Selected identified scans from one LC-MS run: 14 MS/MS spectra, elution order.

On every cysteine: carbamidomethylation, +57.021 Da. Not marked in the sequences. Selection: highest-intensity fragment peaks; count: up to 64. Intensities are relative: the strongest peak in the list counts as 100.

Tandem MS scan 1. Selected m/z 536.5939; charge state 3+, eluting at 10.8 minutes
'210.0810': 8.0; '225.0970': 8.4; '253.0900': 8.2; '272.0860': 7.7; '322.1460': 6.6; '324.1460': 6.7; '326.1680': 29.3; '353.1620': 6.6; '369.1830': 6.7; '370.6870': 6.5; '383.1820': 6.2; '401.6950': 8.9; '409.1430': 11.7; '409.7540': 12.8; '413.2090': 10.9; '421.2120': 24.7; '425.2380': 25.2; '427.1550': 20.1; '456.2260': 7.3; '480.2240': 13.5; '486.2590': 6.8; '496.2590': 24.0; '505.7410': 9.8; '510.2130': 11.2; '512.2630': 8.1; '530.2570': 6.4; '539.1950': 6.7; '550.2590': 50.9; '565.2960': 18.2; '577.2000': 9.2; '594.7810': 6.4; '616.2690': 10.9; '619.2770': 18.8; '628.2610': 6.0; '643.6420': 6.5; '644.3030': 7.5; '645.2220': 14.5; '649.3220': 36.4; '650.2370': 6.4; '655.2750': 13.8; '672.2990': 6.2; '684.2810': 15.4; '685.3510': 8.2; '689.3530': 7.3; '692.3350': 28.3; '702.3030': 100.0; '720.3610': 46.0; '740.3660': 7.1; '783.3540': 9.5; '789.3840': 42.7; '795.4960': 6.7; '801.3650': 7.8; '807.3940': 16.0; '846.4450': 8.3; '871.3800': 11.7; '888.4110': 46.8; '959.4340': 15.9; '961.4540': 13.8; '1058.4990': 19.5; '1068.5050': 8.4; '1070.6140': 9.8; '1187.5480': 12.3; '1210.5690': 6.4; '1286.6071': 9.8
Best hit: SHPVEVASVSSDHEK (confidence 0.99)
Precursor mass error: +0.7 ppm | Explained intensity: 63%
Annotation: 702.3030 [y6], 550.2590 [b5], 888.4110 [y8], 720.3610 [b7], 789.3840 [b8-18], 649.3220 [b6], 326.1680 [int PVE], 692.3350 [y13(2+)], 425.2380 [int PVEV], 421.2120 [b4], 427.1550 [int SSDH], 1058.4990 [y10], 807.3940 [b8], 959.4340 [y9], 684.2810 [y6-18], 480.2240 [y9(2+)], 1187.5480 [y11], 871.3800 [y8-17], 413.2090 [y3], 1286.6071 [y12], 783.3540 [y7-18], 225.0970 [b2], 253.0900 [int DH], 801.3650 [y7], 322.1460 [b3]

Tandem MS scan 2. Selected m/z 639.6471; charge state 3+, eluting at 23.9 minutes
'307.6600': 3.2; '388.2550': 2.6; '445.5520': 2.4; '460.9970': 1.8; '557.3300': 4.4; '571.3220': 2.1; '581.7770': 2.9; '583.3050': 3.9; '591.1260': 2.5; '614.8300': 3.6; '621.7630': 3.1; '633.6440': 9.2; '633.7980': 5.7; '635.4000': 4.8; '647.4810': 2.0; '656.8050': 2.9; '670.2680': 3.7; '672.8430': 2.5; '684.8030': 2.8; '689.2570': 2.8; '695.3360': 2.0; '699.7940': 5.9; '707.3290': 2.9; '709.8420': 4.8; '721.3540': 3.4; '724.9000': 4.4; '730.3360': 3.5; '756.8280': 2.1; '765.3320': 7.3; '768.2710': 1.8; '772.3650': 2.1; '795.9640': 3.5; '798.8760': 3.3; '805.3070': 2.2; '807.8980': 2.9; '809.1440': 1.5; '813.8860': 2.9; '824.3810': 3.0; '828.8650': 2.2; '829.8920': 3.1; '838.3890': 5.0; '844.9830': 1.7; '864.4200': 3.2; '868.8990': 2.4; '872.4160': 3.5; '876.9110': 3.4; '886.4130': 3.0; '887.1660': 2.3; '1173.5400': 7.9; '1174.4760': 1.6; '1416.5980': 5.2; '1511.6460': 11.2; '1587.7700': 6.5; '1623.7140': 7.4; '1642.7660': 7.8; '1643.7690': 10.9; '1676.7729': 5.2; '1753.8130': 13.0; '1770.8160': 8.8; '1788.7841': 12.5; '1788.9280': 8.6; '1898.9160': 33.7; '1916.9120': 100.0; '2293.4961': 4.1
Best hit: EISEDDDRRGQDLIQK (confidence 0.90)
Precursor mass error: -2.1 ppm | Explained intensity: 27%
Annotation: 1753.8130 [b15-17], 1511.6460 [b13-18], 1643.7690 [b14 M+1], 633.6440 [precursor-18(3+)], 1770.8160 [b15], 1642.7660 [b14], 765.3320 [b13(2+)], 1587.7700 [y13], 699.7940 [b12-18(2+)], 1416.5980 [b12], 557.3300 [y9(2+)], 614.8300 [y10(2+)], 721.3540 [y12-17(2+)], 876.9110 [b15-18(2+)], 689.2570 [b6], 388.2550 [y3], 756.8280 [b13-17(2+)]

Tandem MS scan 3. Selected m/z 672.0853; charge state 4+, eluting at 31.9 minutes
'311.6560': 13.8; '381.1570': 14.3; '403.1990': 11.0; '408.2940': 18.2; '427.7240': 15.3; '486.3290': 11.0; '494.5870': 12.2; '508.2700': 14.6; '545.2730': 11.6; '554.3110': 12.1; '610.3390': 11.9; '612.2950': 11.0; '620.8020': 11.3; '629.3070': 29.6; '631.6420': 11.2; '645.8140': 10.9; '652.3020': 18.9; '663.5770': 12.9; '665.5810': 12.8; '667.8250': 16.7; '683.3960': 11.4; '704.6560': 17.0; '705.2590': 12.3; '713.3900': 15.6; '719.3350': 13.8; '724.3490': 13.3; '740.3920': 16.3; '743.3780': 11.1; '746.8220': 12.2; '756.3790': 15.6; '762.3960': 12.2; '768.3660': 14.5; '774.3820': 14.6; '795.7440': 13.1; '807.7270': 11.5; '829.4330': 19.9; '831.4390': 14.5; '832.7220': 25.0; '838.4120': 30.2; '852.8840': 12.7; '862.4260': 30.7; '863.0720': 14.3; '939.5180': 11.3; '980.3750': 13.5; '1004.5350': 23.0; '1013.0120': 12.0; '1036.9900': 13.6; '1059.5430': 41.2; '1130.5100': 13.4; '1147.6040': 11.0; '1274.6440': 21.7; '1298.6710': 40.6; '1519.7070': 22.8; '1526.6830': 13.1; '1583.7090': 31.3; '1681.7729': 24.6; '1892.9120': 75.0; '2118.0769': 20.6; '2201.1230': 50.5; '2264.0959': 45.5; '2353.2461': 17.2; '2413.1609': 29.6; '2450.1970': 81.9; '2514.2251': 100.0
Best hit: TATFM(ox)PKPIVGDNGSGM(ox)HVHQSLTK (confidence 0.90)
Precursor mass error: +2.6 ppm | Explained intensity: 28%
Annotation: 1892.9120 [y18], 1059.5430 [y20(2+)], 1583.7090 [y15], 838.4120 [y23(3+)], 629.3070 [b12-17(2+)], 1519.7070 [y15-64], 1274.6440 [b12], 2118.0769 [y20], 667.8250 [precursor-17(4+)], 713.3900 [y6], 1526.6830 [y14], 620.8020 [y11(2+)], 939.5180 [b9-64], 631.6420 [y18(3+)], 403.1990 [b4-18], 612.2950 [y11-17(2+)]

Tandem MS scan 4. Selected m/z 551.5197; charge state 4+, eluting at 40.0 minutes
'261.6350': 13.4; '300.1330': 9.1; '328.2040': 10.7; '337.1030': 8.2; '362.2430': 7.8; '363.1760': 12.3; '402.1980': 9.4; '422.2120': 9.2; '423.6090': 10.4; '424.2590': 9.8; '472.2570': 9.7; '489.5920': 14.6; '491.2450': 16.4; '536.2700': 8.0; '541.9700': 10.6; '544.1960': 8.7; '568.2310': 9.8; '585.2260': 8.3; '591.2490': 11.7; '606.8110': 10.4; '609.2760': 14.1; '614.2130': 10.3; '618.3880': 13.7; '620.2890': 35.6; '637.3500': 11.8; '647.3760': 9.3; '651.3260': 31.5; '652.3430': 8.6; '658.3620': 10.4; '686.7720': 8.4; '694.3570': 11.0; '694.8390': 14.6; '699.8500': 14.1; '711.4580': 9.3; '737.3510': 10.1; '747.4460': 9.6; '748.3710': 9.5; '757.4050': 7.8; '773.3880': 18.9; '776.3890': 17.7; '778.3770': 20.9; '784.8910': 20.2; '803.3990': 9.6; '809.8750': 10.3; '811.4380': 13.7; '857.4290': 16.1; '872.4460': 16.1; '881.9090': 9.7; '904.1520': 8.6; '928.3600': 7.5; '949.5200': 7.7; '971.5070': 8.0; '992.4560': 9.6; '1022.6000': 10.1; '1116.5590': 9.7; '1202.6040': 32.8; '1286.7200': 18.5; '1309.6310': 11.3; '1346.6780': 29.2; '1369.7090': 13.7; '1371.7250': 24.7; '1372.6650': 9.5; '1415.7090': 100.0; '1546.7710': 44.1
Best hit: GRPIYADAFRPGNPAEATDGK (confidence 0.90)
Precursor mass error: -14.5 ppm | Explained intensity: 29%
Annotation: 1415.7090 [b13], 620.2890 [y6], 651.3260 [b12(2+)], 773.3880 [b7], 491.2450 [y5], 699.8500 [b13-17(2+)], 658.3620 [b6], 606.8110 [y12(2+)], 424.2590 [b4], 881.9090 [y17-17(2+)], 748.3710 [b14-17(2+)], 402.1980 [y4-18]

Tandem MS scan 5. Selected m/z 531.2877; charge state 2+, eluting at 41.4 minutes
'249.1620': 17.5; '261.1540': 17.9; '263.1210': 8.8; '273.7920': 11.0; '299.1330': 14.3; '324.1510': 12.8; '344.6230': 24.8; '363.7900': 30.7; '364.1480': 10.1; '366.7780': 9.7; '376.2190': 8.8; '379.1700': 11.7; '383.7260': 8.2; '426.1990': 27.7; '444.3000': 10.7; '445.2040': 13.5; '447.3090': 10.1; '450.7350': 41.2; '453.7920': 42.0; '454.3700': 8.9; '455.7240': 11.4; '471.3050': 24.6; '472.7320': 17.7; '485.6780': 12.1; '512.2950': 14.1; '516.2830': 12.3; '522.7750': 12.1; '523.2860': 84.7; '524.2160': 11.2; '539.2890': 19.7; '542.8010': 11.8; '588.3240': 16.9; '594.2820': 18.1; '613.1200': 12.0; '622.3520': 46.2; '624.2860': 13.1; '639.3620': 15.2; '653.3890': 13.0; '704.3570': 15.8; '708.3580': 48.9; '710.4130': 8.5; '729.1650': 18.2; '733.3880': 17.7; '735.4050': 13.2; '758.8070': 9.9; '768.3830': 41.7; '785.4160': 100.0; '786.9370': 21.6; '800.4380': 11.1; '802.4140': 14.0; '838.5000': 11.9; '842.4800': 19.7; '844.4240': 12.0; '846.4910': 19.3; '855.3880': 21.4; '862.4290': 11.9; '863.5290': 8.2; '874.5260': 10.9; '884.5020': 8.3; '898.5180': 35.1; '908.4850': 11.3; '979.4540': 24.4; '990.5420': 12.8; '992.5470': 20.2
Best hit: YLYVYVNK (confidence 0.99)
Precursor mass error: +1.4 ppm | Explained intensity: 33%
Annotation: 785.4160 [y6], 523.2860 [y4], 622.3520 [y5], 768.3830 [y6-17], 898.5180 [y7], 426.1990 [int YVY], 539.2890 [b4], 261.1540 [y2], 249.1620 [a2], 522.7750 [precursor-17(2+)], 376.2190 [int LYV]

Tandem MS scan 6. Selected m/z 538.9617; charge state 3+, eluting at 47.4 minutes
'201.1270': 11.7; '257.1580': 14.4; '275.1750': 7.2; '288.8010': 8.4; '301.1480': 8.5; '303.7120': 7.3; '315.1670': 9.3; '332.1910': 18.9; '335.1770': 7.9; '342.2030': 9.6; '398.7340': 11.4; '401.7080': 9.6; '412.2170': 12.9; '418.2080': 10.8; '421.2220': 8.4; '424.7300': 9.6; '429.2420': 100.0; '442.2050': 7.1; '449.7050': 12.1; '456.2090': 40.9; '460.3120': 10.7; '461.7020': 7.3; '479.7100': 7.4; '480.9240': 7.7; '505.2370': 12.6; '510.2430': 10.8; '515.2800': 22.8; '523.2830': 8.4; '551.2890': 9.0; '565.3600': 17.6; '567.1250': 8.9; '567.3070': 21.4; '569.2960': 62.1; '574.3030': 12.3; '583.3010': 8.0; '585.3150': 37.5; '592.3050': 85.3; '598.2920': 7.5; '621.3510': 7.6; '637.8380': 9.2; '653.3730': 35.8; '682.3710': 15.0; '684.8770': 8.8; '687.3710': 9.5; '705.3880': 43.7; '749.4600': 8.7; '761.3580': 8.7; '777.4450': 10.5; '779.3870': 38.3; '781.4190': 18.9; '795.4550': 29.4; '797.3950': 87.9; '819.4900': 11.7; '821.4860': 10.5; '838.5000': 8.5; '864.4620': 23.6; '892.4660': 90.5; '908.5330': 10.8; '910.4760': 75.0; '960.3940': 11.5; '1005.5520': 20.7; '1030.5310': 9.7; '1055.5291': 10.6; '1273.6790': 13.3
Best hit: EVIKDPDLIYPGQK (confidence 0.99)
Precursor mass error: -2.0 ppm | Explained intensity: 59%
Annotation: 429.2420 [y4], 892.4660 [b8-18], 797.3950 [b7], 592.3050 [y5], 910.4760 [b8], 705.3880 [y6], 456.2090 [int KDPD], 779.3870 [b7-18], 585.3150 [b5], 567.3070 [b5-18], 1005.5520 [b9-18], 332.1910 [y3], 682.3710 [b6], 257.1580 [y2-18], 1273.6790 [y11], 412.2170 [y4-17], 201.1270 [a2], 1030.5310 [y9], 342.2030 [b3], 315.1670 [y3-17], 684.8770 [y12-18(2+)], 275.1750 [y2]

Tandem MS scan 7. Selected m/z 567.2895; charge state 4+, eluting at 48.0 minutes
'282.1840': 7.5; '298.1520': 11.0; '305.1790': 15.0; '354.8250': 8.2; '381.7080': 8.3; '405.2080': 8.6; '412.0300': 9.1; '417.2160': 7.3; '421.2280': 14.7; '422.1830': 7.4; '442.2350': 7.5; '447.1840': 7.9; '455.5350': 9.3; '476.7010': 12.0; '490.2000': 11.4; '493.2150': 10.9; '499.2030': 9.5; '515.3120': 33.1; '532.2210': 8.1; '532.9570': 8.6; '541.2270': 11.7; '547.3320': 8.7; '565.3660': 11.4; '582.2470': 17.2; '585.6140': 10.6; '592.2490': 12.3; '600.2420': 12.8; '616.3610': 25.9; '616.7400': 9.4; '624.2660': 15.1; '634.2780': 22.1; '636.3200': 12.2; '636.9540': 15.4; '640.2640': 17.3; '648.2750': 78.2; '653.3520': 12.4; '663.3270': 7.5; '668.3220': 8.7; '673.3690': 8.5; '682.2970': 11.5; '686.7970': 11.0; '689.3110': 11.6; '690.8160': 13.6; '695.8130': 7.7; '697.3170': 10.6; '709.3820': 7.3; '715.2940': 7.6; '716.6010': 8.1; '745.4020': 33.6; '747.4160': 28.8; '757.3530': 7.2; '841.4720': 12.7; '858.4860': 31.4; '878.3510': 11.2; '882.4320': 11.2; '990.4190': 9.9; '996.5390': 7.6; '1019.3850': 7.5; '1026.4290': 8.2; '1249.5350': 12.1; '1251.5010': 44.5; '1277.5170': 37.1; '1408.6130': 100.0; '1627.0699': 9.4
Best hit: HSQCDLHTTTNILETPLASK (confidence 0.90)
Precursor mass error: +10.1 ppm | Explained intensity: 40%
Annotation: 1408.6130 [b12], 648.2750 [b11(2+)], 1277.5170 [b11-18], 745.4020 [y7], 515.3120 [y5], 858.4860 [y8], 616.3610 [y6], 582.2470 [b10-18(2+)], 305.1790 [y3], 490.2000 [b8(2+)], 878.3510 [b7]

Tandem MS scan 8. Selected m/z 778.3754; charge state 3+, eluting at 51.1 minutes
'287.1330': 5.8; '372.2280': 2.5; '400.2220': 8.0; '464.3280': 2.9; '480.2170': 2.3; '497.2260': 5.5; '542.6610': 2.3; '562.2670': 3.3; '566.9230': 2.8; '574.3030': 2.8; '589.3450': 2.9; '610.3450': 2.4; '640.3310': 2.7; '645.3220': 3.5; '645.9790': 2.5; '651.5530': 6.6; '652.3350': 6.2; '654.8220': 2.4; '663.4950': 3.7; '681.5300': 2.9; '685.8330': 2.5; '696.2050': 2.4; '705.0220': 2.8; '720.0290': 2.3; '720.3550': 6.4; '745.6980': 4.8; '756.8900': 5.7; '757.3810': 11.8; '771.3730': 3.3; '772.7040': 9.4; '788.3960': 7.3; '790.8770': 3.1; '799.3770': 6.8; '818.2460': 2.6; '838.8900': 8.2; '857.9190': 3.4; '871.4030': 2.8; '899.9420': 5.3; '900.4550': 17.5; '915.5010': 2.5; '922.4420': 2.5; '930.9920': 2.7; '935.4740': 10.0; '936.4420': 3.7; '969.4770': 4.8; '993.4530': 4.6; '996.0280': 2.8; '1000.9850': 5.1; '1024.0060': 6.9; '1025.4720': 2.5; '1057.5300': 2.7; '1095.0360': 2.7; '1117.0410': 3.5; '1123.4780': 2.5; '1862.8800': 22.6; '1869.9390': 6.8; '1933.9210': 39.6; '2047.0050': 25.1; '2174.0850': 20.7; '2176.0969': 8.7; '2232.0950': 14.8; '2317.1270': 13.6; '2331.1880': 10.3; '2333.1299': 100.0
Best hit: TGQLAWTRPTVEGHM(ox)GYVWK (confidence 0.99)
Precursor mass error: -16.2 ppm | Explained intensity: 54%
Annotation: 2333.1299 [precursor], 1933.9210 [y16], 2047.0050 [y17], 1862.8800 [y15], 2232.0950 [y19], 772.7040 [precursor-17(3+)], 400.2220 [b4], 788.3960 [y13(2+)], 1024.0060 [y17(2+)], 799.3770 [y6], 652.3350 [y5], 287.1330 [b3], 497.2260 [y8(2+)], 1000.9850 [b18(2+)], 993.4530 [y8], 936.4420 [y7]

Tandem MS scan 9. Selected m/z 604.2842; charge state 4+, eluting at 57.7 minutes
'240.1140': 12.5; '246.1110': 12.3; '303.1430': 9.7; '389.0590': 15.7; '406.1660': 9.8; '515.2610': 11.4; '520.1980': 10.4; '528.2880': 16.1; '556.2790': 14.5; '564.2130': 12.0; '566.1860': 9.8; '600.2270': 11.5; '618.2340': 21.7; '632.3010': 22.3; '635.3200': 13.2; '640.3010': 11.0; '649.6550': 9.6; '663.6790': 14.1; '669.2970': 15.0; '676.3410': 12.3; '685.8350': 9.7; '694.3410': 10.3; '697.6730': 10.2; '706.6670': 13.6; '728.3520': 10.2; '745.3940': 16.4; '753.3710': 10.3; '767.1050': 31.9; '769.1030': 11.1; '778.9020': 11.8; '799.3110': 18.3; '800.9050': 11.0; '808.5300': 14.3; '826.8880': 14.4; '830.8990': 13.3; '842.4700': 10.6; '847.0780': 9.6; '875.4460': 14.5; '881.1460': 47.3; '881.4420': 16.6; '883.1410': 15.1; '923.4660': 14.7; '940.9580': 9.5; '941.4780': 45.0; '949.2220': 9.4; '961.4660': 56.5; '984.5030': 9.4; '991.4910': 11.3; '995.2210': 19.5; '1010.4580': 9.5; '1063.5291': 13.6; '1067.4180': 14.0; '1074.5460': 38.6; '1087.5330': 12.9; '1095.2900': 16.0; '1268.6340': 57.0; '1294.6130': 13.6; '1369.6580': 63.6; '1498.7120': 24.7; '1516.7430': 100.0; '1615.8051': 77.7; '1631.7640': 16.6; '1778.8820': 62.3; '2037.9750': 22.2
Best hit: SDSSGTTYVFTGHLSEINSHFK (confidence 0.90)
Precursor mass error: -4.5 ppm | Explained intensity: 47%
Annotation: 1516.7430 [y13], 1615.8051 [y14], 1369.6580 [y12], 1778.8820 [y15], 1268.6340 [y11], 961.4660 [y8], 1074.5460 [y9], 1498.7120 [y13-18], 632.3010 [y5], 2037.9750 [y18], 618.2340 [b7-18], 799.3110 [b8], 881.4420 [y15-17(2+)], 745.3940 [y6], 676.3410 [y12-18(2+)]

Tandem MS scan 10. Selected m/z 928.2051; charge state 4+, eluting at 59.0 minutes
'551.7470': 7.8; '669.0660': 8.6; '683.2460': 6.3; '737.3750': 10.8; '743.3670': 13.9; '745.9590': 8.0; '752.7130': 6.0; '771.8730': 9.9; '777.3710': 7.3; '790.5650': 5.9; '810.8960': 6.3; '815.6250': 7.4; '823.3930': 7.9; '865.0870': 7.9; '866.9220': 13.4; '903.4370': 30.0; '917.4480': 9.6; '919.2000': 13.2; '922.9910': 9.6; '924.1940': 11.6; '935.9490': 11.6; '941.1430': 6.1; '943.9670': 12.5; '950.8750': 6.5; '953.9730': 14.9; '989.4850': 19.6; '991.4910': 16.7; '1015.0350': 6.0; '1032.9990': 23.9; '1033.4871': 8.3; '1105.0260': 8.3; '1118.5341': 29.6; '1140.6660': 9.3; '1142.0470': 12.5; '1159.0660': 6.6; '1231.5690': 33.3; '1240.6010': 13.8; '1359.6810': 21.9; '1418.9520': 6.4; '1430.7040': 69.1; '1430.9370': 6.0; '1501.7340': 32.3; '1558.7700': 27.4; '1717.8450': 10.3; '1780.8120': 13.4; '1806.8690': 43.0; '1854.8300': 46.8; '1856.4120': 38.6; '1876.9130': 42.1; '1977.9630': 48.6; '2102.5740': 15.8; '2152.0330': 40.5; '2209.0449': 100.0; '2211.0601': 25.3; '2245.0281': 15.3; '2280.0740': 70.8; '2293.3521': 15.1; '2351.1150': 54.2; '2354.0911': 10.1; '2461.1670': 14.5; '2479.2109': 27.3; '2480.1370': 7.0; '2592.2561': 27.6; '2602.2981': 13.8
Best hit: RM(ox)YPNVNVQIQAAGSSTAPPALTEGTSNFGPM(ox)SRK (confidence 0.90)
Precursor mass error: -2.0 ppm | Explained intensity: 55%
Annotation: 2209.0449 [y22], 2280.0740 [y23], 1430.7040 [b12], 2351.1150 [y24], 1977.9630 [y19], 1876.9130 [y18], 2152.0330 [y21], 1231.5690 [y25-17(2+)], 903.4370 [y17(2+)], 1118.5341 [b9], 2592.2561 [y26], 1558.7700 [b14], 1032.9990 [y20(2+)], 1359.6810 [b11], 989.4850 [y19(2+)], 2461.1670 [y25-18], 866.9220 [b16(2+)], 943.9670 [b18-18(2+)], 917.4480 [b17(2+)], 1105.0260 [y22(2+)], 777.3710 [b6]

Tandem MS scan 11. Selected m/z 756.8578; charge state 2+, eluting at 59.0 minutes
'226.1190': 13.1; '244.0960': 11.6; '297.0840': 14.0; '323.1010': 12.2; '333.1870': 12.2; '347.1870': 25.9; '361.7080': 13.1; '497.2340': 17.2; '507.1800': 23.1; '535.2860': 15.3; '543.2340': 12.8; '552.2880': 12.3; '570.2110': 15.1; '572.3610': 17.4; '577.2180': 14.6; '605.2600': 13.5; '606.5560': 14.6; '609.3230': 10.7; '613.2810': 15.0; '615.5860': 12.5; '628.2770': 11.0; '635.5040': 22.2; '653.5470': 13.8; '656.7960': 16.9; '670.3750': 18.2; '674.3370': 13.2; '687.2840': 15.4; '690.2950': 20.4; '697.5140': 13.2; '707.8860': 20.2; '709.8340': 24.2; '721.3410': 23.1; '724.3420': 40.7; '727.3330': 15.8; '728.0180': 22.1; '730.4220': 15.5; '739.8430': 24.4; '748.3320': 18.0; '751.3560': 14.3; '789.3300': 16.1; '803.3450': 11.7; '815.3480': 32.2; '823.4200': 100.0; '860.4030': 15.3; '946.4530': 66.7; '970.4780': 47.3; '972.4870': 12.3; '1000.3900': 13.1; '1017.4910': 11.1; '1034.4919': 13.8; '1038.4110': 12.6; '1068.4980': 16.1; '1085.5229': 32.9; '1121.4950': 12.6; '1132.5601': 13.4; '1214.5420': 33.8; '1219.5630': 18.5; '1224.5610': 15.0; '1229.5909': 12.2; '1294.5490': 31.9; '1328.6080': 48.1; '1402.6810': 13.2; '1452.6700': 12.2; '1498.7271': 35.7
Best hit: AINEDFVDVYAEK (confidence 0.99)
Precursor mass error: -8.8 ppm | Explained intensity: 34%
Annotation: 823.4200 [y7], 1328.6080 [y11], 970.4780 [y8], 724.3420 [y6], 1214.5420 [y10], 1085.5229 [y9], 347.1870 [y3], 721.3410 [y12(2+)], 690.2950 [b6], 1219.5630 [b11-18], 748.3320 [precursor-17(2+)], 1068.4980 [y9-17], 543.2340 [b5], 609.3230 [y5]

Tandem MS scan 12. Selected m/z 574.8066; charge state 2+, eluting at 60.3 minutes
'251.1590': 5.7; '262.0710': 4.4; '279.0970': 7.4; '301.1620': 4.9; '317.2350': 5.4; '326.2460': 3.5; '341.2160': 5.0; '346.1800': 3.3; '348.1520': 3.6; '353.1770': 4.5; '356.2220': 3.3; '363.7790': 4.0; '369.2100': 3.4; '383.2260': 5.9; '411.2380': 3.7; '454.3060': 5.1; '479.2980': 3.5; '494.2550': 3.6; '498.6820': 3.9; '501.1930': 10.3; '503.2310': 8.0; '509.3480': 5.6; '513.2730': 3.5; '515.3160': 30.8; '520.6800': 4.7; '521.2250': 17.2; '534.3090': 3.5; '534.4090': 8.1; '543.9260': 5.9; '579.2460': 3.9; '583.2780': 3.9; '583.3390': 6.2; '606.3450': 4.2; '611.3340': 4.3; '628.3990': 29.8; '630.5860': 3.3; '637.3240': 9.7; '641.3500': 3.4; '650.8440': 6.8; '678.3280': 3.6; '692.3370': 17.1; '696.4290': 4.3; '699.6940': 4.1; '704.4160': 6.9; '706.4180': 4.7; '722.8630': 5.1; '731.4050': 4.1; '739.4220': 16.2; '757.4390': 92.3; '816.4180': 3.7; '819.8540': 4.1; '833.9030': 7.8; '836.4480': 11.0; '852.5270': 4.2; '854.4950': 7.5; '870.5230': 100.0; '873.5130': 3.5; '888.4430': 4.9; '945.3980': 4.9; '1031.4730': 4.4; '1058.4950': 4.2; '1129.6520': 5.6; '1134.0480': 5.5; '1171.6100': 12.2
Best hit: DYIELPTAVK (confidence 0.90)
Precursor mass error: -12.0 ppm | Explained intensity: 51%
Annotation: 870.5230 [y8], 757.4390 [y7], 515.3160 [y5], 628.3990 [y6], 521.2250 [b4], 739.4220 [y7-18], 279.0970 [b2], 383.2260 [int LPTA], 369.2100 [int PTAV]

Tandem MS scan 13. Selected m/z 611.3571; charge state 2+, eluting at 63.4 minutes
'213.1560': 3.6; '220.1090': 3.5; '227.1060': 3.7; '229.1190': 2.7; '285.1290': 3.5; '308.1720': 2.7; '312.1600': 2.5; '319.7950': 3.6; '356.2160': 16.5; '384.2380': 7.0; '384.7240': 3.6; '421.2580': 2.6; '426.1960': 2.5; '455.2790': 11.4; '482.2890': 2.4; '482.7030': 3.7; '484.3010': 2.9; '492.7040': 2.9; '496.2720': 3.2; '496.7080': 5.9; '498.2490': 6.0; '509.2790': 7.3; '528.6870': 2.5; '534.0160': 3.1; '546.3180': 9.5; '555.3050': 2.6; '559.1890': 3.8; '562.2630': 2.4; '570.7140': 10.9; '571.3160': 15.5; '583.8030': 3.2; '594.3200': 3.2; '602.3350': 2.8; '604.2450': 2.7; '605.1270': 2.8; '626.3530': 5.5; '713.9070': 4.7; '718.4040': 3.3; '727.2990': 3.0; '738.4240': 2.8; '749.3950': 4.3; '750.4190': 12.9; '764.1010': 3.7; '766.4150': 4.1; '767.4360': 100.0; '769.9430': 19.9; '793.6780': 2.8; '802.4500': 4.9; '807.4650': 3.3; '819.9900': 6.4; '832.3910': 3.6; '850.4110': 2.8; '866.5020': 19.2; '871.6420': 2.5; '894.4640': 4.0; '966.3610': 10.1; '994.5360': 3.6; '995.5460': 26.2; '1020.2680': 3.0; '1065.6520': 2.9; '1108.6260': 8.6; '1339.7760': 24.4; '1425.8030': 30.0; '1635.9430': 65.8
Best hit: ILEVPVGPELR (confidence 0.99)
Precursor mass error: -10.8 ppm | Explained intensity: 35%
Annotation: 767.4360 [y7], 995.5460 [y9], 866.5020 [y8], 356.2160 [b3], 571.3160 [y5], 455.2790 [b4], 1108.6260 [y10]

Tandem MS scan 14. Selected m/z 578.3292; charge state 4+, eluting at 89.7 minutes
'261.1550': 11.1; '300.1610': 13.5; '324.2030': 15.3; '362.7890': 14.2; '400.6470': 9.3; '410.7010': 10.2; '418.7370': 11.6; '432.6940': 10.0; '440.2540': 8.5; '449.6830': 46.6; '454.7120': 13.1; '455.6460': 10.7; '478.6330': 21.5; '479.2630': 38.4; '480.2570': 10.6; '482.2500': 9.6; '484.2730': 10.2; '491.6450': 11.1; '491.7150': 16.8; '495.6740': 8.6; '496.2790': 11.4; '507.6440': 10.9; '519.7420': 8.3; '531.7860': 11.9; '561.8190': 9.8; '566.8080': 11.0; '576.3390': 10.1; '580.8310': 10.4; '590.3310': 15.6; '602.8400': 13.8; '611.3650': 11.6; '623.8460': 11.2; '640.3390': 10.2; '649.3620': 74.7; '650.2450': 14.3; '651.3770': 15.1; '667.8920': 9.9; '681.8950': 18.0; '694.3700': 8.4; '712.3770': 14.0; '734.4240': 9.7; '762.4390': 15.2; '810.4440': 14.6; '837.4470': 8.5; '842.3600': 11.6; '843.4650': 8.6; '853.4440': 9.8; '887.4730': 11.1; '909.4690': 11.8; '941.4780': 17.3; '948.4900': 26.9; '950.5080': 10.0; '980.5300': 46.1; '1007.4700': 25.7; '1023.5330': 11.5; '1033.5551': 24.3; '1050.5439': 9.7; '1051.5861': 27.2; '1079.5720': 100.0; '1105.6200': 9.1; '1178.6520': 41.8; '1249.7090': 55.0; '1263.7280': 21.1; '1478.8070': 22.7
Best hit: KYGYKPTAVAVAIDALAVFANK (confidence 0.90)
Precursor mass error: +4.0 ppm | Explained intensity: 38%
Annotation: 1079.5720 [b10], 649.3620 [y6], 1249.7090 [b12], 1178.6520 [b11], 479.2630 [y4], 1051.5861 [a10], 681.8950 [b13(2+)], 762.4390 [y7], 531.7860 [b10-17(2+)], 909.4690 [b8], 261.1550 [y2], 566.8080 [y11(2+)], 580.8310 [b11-18(2+)], 640.3390 [b5]

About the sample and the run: Digestion: trypsin. The instrument was timsTOF Pro.